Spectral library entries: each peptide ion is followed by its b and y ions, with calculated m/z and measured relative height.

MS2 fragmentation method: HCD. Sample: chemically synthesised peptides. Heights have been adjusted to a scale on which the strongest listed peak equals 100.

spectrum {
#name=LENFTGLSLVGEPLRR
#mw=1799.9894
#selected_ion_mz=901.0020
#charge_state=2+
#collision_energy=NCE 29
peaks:
	175.12, 58 y1
	243.13, 9 b2
	357.18, 19 b3
	541.36, 50 y4
	570.35, 9 y10^2
	598.86, 8 y11^2
	662.31, 8 b6
	727.42, 10 y6
	775.40, 6 b7
	779.94, 100 y14^2
	826.49, 9 y7
	844.46, 9 y15^2
	1026.61, 14 y9
	1626.89, 15 b15
}

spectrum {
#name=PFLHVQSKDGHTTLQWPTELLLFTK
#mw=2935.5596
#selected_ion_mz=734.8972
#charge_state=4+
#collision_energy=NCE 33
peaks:
	147.11, 28 y1
	245.13, 38 b2
	248.16, 21 y2
	358.21, 13 b3
	395.23, 28 y3
	483.58, 15 b13^3
	495.27, 23 b4
	508.31, 30 y4
	521.28, 19 b14^3
	531.32, 55 y9^2
	555.29, 11 b10^2
	563.96, 34 b15^3
	594.34, 25 b5
	621.40, 21 y5
	658.34, 10 b17^3
	722.40, 16 b6
	724.87, 18 b13^2
	781.41, 37 b14^2
	809.43, 13 b7
	845.44, 100 b15^2
	863.52, 32 y7
	938.48, 41 b16^2
	964.57, 48 y8
	1061.62, 97 y9
}

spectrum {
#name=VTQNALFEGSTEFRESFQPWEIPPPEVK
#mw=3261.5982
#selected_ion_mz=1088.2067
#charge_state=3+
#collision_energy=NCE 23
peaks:
	201.12, 5 b2
	329.18, 5 b3
	443.22, 6 b4
	514.26, 19 b5
	569.33, 11 y5
	596.32, 19 y10^2
	627.35, 16 b6
	666.38, 100 y6
	774.41, 4 b7
	779.47, 10 y7
	903.46, 5 b8
	908.51, 6 y8
	993.51, 6 y16^2
	1036.49, 10 b18^2
	1047.51, 4 b10
	1058.03, 5 y17^2
	1108.55, 11 y18^2
	1152.07, 11 y19^2
	1180.58, 48 y20^2
	1191.64, 29 y10
	1245.10, 40 y21^2
	1299.12, 6 b22^2
	1318.64, 65 y22^2
	1375.18, 40 y23^2
	1410.70, 17 y24^2
	1467.72, 17 y25^2
}

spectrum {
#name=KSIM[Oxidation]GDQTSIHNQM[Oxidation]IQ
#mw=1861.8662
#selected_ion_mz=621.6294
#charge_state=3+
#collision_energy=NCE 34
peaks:
	147.08, 100 y1
	216.13, 3 b2
	238.63, 1 b4^2
	260.16, 18 y2
	324.65, 2 b6^2
	329.22, 5 b3
	388.68, 1 b7^2
	407.20, 2 y3
	439.21, 4 b8^2
	476.25, 5 b4
	533.28, 2 b5
	535.25, 3 y4
	607.80, 15 b11^2
	608.29, 9 y10^2
	648.30, 13 b6
	649.30, 5 y5
	664.82, 31 b12^2
	665.81, 6 y11^2
	728.85, 77 b13^2
	776.36, 8 b7
	802.36, 37 b14^2
	858.91, 4 b15^2
	877.41, 2 b8
	964.44, 4 b9
	1077.52, 10 b10
	1214.58, 2 b11
}

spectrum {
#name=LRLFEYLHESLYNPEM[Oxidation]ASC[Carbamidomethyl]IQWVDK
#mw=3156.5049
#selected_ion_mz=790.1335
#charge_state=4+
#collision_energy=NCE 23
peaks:
	147.11, 5 y1
	262.14, 11 y2
	361.21, 6 y3
	474.73, 2 y7^2
	518.25, 2 y8^2
	536.80, 2 b8^2
	547.29, 13 y4
	560.29, 2 b13^3
	601.32, 2 b9^2
	627.29, 7 y10^2
	635.66, 5 b15^3
	644.84, 6 b10^2
	675.35, 10 y5
	684.67, 8 b16^3
	701.38, 13 b11^2
	708.35, 6 b17^3
	737.36, 4 b18^3
	740.33, 16 y12^2
	782.91, 17 b12^2
	788.43, 8 y6
	822.45, 2 b6
	839.93, 100 b13^2
	933.11, 2 b22^3
	948.46, 12 y7
	952.98, 18 b15^2
	1026.50, 7 b16^2
	1035.49, 17 y8
	1062.02, 6 b17^2
	1105.53, 2 b18^2
	1106.53, 18 y9
	1253.57, 16 y10
	1306.12, 4 b21^2
}

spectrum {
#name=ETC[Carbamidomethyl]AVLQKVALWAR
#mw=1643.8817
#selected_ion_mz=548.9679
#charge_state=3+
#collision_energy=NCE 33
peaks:
	175.12, 12 y1
	231.10, 7 b2
	246.16, 9 y2
	422.26, 16 y7^2
	432.24, 36 y3
	462.17, 2 b4
	486.29, 7 y8^2
	542.83, 36 y9^2
	545.32, 45 y4
	561.23, 2 b5
	592.37, 33 y10^2
	616.36, 100 y5
	627.89, 32 y11^2
	700.37, 3 b12^2
	707.90, 37 y12^2
	715.42, 64 y6
	758.43, 7 y13^2
	843.52, 46 y7
	971.58, 23 y8
	1029.54, 1 b9
	1084.66, 14 y9
	1183.73, 2 y10
}

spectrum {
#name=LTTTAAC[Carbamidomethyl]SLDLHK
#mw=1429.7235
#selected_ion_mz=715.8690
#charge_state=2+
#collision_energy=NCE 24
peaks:
	147.11, 11 y1
	215.14, 22 b2
	284.17, 14 y2
	316.19, 2 b3
	397.26, 15 y3
	417.23, 5 b4
	472.24, 3 y8^2
	488.27, 9 b5
	507.76, 7 y9^2
	512.28, 11 y4
	558.28, 18 y10^2
	559.31, 7 b6
	608.80, 100 y11^2
	625.37, 8 y5
	642.82, 3 b12^2
	659.33, 37 y12^2
	712.40, 24 y6
	719.34, 3 b7
	806.37, 2 b8
	872.43, 47 y7
	919.46, 2 b9
	943.47, 82 y8
	1014.50, 48 y9
	1034.48, 6 b10
	1115.55, 31 y10
	1147.57, 1 b11
	1216.60, 35 y11
	1284.63, 10 b12
	1317.65, 3 y12
}

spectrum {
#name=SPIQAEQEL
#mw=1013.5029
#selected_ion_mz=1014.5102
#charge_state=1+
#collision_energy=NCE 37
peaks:
	132.10, 20 y1
	185.09, 100 b2
	298.18, 84 b3
	426.23, 75 b4
	497.27, 39 b5
	626.31, 25 b6
}

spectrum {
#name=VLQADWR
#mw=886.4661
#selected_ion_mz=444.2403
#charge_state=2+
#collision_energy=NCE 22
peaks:
	175.12, 3 y1
	213.16, 30 b2
	338.16, 16 y5^2
	341.22, 9 b3
	361.20, 22 y2
	394.71, 16 y6^2
	412.26, 1 b4
	476.23, 7 y3
	527.28, 2 b5
	547.26, 33 y4
	675.32, 100 y5
	788.40, 12 y6
}

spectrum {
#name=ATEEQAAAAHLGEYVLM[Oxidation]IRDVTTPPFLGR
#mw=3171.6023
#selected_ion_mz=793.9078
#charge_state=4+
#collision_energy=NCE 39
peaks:
	173.09, 100 b2
	175.12, 64 y1
	232.14, 14 y2
	295.18, 13 y5^2
	302.13, 21 b3
	343.70, 32 y6^2
	345.22, 16 y3
	394.23, 31 y7^2
	431.18, 25 b4
	492.29, 5 y4
	494.28, 4 y9^2
	559.24, 6 b5
	589.35, 51 y5
	629.85, 7 y11^2
	686.39, 100 y12^2
	686.40, 100 y6
	759.91, 11 y13^2
	777.42, 22 y20^3
	787.45, 18 y7
	801.09, 7 y21^3
	816.45, 15 y14^2
	848.45, 10 y23^3
	865.98, 8 y15^2
	872.13, 9 y24^3
	888.49, 35 y8
	947.52, 16 y16^2
	987.56, 42 y9
	1012.04, 10 y17^2
	1040.55, 80 y18^2
	1097.09, 48 y19^2
	1102.59, 22 y10
	1165.62, 19 y20^2
	1201.14, 12 y21^2
	1236.66, 9 y22^2
}

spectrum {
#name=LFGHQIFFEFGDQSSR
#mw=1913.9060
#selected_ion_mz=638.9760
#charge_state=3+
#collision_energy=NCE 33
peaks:
	175.12, 15 y1
	239.12, 2 y4^2
	261.16, 12 b2
	262.15, 6 y2
	349.18, 17 y3
	398.68, 11 y7^2
	422.23, 4 b7^2
	455.24, 5 b4
	477.24, 44 y4
	583.30, 31 b5
	592.27, 26 y5
	649.29, 100 y6
	696.38, 33 b6
	796.36, 75 y7
	843.45, 29 b7
	925.40, 27 y8
	990.52, 10 b8
	1072.47, 14 y9
	1119.56, 14 b9
	1219.54, 5 y10
}

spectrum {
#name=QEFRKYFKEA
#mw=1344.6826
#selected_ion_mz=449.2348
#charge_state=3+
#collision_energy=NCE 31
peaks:
	219.10, 28 y2
	258.11, 8 b2
	329.17, 23 y5^2
	347.19, 56 y3
	393.21, 10 y6^2
	471.26, 32 y7^2
	494.26, 61 y4
	544.80, 100 y8^2
	561.28, 56 b4
	564.30, 12 b8^2
	609.32, 59 y9^2
	628.82, 58 b9^2
	657.32, 25 y5
	785.42, 13 y6
	999.50, 41 b7
}

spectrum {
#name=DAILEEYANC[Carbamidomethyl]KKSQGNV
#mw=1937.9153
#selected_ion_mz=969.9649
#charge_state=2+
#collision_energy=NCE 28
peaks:
	187.07, 17 b2
	232.13, 2 y2
	289.15, 4 y3
	300.16, 100 b3
	413.24, 33 b4
	417.21, 8 y4
	504.24, 10 y5
	542.28, 23 b5
	553.27, 2 y10^2
	632.34, 25 y6
	634.81, 10 y11^2
	654.30, 1 b11^2
	671.32, 28 b6
	699.33, 18 y12^2
	760.43, 14 y7
	761.86, 6 b13^2
	763.85, 25 y13^2
	820.39, 57 y14^2
	825.89, 15 b14^2
	834.39, 14 b7
	854.40, 7 b15^2
	876.93, 21 y15^2
	905.43, 14 b8
	911.43, 31 b16^2
	912.45, 28 y16^2
	1019.47, 4 b9
	1034.50, 27 y9
	1105.54, 35 y10
	1179.50, 4 b10
	1268.61, 23 y11
	1307.59, 2 b11
	1397.65, 12 y12
	1435.69, 3 b12
	1526.69, 4 y13
}